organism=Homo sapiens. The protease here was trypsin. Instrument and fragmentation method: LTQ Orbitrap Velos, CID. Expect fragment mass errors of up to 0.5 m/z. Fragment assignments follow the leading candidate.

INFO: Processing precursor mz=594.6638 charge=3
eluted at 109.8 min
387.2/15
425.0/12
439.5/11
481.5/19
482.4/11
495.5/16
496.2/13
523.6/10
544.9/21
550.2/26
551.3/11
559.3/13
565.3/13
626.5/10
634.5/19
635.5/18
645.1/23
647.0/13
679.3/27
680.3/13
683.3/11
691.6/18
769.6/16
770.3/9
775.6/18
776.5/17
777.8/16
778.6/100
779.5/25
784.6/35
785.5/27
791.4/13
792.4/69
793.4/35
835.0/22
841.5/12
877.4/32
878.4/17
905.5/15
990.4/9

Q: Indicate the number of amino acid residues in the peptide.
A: 14 residues long.

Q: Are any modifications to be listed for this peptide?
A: Yes, it bears a SILAC label on K4, carbamidomethylation on C5 and a SILAC label on K14.

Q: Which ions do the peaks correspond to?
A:
| m/z | ion |
|---|---|
| 778.6 | y12++ |
| 792.4 | y6 |
| 793.4 | y6 13C |
| 877.4 | b7 |
| 679.3 | y5 |
| 835.0 | y13++ |
| 878.4 | b7 13C |
| 905.5 | y7 |
| 680.3 | y5 13C |
| 496.2 | b8++ |
| 565.3 | y4 |
| 439.5 | b7++ |

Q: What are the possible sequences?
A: ILDK[+4.0251]C[+57.0215]NEIINWLDK[+4.0251]
Confidence: 0.99